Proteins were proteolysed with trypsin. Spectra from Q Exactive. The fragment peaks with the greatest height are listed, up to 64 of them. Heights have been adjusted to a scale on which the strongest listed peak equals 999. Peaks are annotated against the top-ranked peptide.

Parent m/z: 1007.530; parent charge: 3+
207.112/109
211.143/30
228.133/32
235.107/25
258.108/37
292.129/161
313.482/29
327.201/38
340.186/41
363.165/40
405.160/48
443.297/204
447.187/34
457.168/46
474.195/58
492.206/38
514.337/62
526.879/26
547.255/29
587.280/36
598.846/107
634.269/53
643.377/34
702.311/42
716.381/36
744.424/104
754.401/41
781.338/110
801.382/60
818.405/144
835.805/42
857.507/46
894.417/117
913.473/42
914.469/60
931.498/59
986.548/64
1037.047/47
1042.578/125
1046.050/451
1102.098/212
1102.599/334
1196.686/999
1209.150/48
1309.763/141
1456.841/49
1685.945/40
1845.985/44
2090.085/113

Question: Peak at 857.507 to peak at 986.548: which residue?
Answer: They sit 129.041 apart, and that matches glutamate (E) (residue mass 129.043).

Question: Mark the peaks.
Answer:
443.30 → y4
514.34 → y5 +A
643.38 → y6 +E
744.42 → y7 +T
857.51 → y8 +I
986.55 → y9 +E
1196.69 → y11 +PL
598.85 → y11 2+
1309.76 → y12 +I
1456.84 → y13 +F
1685.95 → y15 +TQ
1845.99 → y16 +C[Carbamidomethyl]
2090.09 → y18 +PF
1102.10 → y19 2+ +L
235.11 → b2 +SF
292.13 → b3 +G
363.17 → b4 +A
492.21 → b5 +E
818.41 → b8 +LNV
931.50 → b9 +L
1037.05 → y18-NH3 2+
474.20 → b5-H2O
587.28 → b6-H2O
702.31 → b7-NH3
801.38 → b8-NH3
913.47 → b9-H2O
914.47 → b9-NH3
207.11 → a2
211.14 → LP internal
228.13 → LN internal
258.11 → GAE internal
327.20 → LNV internal
340.19 → PLE internal
405.16 → PFC[Carbamidomethyl] internal
634.27 → PFC[Carbamidomethyl]TQ internal
1102.60 → y19 2+ iso1

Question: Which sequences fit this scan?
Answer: SFGAELNVLPFC[Carbamidomethyl]TQFIPLEITEAPAKK, 0.99

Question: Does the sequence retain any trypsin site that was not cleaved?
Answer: Missed cleavages: 1; C-terminal to K26.